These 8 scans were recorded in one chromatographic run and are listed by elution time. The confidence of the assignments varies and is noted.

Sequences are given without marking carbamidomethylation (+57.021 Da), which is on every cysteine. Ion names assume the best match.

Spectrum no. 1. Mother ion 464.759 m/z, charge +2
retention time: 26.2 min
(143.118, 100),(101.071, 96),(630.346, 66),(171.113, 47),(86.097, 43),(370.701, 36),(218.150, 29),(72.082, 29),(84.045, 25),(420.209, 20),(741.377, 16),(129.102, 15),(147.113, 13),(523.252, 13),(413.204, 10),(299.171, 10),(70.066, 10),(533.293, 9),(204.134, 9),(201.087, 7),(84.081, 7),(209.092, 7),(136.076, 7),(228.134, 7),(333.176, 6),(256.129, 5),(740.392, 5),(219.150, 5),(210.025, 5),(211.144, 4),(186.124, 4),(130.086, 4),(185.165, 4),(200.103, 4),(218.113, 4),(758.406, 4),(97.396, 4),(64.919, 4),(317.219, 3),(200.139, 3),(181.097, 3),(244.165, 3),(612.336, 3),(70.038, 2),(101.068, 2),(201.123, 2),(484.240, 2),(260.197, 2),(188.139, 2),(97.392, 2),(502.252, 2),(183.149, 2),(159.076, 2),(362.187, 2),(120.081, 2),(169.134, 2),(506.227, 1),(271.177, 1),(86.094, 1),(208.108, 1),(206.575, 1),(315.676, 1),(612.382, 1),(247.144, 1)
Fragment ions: y1 = 147.113 | y2 = 218.150 | y3 = 333.176 | y4 = 420.209 | y5 = 533.293 | y6 = 630.346 | y6^2 = 315.676 | y7 = 758.406 | b2 = 171.113 | b3 = 299.171 | y1-H2O = 129.102 | y1-NH3 = 130.086 | y2-H2O = 200.139 | y2-NH3 = 201.123 | y6-H2O = 612.336 | y7-H2O = 740.392 | y7-NH3 = 741.377 | y7-H2O^2 = 370.701 | a2 = 143.118 | a3 = 271.177 | internal-PL-CO = 183.149 | internal-PL = 211.144 | internal-VQ = 228.134 | internal-PLSD = 413.204 | internal-PLSDA = 484.240 | immonium P = 70.066 | immonium V = 72.082 | immonium Q-NH3 = 84.045 | immonium K-NH3 = 84.081 | immonium L/I = 86.097 | immonium Q = 101.071
Assignment: AVQPLSDAK
ID confidence: very strong
Could also be: -
Modifications: none
Formula: C40H69N11O14
Intensity explained: 84%
Source protein: Perilipin (PLOB_00000791, A0ABN8N6X8)
Order not shown by the fragments: A1-V2

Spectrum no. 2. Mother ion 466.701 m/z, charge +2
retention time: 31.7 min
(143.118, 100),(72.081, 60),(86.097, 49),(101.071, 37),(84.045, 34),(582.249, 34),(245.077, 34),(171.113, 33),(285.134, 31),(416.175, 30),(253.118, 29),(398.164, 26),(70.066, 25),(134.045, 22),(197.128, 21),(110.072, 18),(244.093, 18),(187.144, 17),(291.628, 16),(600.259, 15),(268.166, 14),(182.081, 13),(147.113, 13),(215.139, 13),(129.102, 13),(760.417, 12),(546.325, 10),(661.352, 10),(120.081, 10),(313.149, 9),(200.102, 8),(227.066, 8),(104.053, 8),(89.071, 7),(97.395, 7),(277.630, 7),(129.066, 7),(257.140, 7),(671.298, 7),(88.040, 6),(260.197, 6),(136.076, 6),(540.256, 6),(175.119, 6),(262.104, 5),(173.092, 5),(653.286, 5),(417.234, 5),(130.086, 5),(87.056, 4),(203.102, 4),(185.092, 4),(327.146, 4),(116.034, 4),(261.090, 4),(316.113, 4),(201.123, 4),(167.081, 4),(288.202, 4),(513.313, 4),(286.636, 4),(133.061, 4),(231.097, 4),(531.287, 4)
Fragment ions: none made
Assignment: unassigned

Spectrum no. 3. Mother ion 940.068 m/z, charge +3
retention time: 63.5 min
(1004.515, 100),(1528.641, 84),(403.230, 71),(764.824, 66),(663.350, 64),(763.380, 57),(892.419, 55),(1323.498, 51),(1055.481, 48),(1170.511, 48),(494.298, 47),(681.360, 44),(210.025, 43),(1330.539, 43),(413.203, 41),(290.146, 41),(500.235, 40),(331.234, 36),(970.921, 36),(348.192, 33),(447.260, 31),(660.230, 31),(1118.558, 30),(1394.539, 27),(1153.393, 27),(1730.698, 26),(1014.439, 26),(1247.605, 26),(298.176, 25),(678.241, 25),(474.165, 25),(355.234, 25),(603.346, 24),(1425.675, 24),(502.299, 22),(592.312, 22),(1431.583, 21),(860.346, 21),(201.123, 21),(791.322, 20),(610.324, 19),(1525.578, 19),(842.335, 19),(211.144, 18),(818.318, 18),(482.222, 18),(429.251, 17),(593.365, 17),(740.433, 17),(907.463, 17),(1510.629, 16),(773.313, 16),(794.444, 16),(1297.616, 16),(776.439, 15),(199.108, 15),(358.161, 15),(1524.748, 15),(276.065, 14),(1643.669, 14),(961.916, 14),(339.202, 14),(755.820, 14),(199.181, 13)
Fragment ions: none made
Assignment: none found
Some peaks fit a peptide that may have been co-isolated: LEDYLENPPSFGSTVGR (2+, m/z 940.96): b3 = 358.161 | y9 = 907.463 | y10 = 1004.515 | y11 = 1118.558 | y12 = 1247.605

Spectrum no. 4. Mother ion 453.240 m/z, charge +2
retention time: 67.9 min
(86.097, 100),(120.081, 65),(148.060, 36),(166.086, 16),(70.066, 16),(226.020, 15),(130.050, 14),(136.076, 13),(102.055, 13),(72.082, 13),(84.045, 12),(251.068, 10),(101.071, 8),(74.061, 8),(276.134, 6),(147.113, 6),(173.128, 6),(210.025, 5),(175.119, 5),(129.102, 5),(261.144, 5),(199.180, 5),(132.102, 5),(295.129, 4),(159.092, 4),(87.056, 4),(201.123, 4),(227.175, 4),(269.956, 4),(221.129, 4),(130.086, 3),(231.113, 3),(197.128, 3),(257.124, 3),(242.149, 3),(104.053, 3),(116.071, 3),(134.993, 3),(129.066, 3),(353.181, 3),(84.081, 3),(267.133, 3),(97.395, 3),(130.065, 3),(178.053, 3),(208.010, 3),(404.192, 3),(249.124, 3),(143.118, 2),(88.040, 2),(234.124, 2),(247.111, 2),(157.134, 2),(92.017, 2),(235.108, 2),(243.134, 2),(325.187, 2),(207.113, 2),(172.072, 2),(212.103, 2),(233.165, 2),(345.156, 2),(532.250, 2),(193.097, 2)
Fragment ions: y1 = 148.060 | y2 = 261.144 | b2 = 129.066 | b3 = 276.134 | b4 = 404.192 | b5 = 532.250 | y1-H2O = 130.050 | y2-H2O = 243.134 | a2 = 101.071 | internal-LL-CO = 199.180 | internal-LL = 227.175 | internal-QL = 242.149 | internal-QQ = 257.124 | immonium E-H2O = 84.045 | immonium L/I = 86.097 | immonium E = 102.055 | immonium F = 120.081
Assignment: GAFQQLLE
ID confidence: moderate
Could also be: -

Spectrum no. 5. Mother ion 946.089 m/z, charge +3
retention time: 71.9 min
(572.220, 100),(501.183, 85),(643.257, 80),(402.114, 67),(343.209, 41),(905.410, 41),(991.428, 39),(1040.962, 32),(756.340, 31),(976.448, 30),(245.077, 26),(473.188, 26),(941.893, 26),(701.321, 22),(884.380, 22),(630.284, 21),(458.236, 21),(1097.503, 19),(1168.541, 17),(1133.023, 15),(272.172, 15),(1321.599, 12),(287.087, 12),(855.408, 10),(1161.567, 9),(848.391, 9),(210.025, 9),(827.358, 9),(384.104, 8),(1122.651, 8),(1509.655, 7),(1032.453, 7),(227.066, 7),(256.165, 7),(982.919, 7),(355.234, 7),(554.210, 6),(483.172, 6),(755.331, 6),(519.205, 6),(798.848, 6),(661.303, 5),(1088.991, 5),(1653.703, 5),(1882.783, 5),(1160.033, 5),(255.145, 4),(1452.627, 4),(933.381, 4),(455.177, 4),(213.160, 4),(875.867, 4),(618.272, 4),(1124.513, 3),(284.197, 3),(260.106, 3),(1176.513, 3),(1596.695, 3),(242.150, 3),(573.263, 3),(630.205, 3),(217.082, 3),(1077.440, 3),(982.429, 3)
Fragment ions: none made
Assignment: not identified

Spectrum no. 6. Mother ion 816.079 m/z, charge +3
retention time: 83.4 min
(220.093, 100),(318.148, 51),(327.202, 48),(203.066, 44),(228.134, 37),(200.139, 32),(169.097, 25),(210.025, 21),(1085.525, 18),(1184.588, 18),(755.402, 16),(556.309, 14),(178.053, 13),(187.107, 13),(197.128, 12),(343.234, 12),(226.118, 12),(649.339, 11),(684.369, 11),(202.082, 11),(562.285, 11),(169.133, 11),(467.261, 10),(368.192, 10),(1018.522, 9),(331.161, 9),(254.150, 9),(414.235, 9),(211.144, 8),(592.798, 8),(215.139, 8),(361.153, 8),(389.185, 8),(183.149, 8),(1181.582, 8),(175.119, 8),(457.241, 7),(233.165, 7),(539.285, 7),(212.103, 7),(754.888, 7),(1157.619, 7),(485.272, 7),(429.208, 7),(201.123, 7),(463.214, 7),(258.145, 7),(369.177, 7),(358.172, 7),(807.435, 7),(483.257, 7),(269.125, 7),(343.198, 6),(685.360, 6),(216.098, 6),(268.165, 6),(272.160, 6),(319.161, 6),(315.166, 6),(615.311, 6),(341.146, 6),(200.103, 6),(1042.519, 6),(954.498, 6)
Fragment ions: none made
Assignment: none found

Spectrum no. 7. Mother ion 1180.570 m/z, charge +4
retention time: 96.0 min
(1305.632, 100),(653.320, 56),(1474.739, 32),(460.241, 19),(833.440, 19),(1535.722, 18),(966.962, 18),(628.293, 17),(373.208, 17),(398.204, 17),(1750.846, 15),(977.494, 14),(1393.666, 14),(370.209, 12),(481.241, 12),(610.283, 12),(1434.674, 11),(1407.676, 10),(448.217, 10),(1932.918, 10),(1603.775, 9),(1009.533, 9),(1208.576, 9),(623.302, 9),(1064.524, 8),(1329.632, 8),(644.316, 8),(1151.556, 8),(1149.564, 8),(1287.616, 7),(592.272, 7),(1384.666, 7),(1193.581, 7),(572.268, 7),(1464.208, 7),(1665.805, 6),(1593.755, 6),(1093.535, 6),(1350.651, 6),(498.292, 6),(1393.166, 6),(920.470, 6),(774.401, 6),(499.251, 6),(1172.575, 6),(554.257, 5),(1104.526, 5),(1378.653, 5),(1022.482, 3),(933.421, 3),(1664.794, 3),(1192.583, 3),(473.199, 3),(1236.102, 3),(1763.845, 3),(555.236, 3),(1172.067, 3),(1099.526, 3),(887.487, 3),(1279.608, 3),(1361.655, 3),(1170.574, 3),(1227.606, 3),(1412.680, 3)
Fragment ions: none made
Assignment: no reliable match

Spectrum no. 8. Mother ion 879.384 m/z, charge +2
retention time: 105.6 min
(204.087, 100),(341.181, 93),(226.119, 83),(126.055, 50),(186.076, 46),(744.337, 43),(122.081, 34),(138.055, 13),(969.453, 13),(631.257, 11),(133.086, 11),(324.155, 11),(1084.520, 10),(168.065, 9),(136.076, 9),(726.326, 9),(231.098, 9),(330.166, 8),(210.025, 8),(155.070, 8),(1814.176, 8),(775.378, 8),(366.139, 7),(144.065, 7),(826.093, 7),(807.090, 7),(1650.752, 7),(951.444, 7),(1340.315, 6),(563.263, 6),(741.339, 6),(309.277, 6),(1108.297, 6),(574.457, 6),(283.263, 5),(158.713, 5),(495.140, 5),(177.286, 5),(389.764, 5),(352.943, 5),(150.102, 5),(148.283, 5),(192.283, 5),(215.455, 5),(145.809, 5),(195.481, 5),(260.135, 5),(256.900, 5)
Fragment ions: none made
Assignment: unassigned

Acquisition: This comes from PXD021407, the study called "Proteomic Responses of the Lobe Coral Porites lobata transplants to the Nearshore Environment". The material is from Porites lobata. Recorded for this sample: material: coral fragment; extract: host S9 post-mitochondrial protein fraction, tryptic digest. The proteins underwent trypsin digestion. Precursors were fragmented using HCD; instrument: Q Exactive.